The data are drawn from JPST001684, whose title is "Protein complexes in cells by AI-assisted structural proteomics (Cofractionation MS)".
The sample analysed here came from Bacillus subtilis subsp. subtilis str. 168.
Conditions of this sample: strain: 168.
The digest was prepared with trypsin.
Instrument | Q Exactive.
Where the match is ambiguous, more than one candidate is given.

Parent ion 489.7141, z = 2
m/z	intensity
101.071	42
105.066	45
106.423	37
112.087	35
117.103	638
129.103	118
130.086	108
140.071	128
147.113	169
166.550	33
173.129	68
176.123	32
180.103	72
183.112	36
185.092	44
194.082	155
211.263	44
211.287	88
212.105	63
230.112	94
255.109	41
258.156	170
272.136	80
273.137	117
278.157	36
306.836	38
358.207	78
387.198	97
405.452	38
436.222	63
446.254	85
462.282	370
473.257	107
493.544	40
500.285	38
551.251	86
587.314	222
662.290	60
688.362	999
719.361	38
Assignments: 101.071 = imm Q, 129.103 = y1-H2O, 130.086 = y1-NH3, 147.113 = y1, 185.092 = a2, 278.157 = y2, 436.222 = y4, 551.251 = y5, 662.290 = y6-NH3
Candidates:
1. [-17.0265]-QTSQDGTMK: strong, 90%
Modified residues: cyclisation to pyroglutamate on the N-terminus
Theoretical neutral mass: 977.4124 Da
Error: +1.3 ppm
Matched intensity: 15%
Backbone bonds with an ion: 4 of 8
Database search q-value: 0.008
Species: Bacillus subtilis
Measured neutral mass: 977.414 Da
Order not shown by the fragments: Q1-Q4, G6-T7